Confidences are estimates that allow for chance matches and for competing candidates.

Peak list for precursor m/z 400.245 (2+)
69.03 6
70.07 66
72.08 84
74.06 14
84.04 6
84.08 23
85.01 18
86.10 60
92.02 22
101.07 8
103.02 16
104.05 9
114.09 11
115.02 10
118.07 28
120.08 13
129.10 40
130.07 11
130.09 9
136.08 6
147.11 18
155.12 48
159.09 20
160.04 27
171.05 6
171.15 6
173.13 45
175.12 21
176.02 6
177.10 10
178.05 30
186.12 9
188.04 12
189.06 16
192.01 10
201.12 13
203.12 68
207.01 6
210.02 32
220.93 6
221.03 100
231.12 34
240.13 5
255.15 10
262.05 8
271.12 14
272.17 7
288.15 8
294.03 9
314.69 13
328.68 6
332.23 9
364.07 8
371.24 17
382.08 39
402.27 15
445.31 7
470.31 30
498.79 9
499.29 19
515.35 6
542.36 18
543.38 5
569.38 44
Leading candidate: VMVVVPR (prob. 0.99)
Modifications: none
Theoretical neutral mass: 798.4786 Da
Bond coverage: 5 of 6
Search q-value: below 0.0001
Assigned peaks: 72.08 is immonium V | 203.12 is a2 | 70.07 is immonium P | 569.38 is y5 | 231.12 is b2 | 470.31 is y4 | 175.12 is y1 | 371.24 is y3 | 255.15 is y2-NH3 | 104.05 is immonium M | 272.17 is y2

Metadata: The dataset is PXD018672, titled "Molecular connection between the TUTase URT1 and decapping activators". Sample source (organism): Arabidopsis thaliana. Digestion protease: trypsin.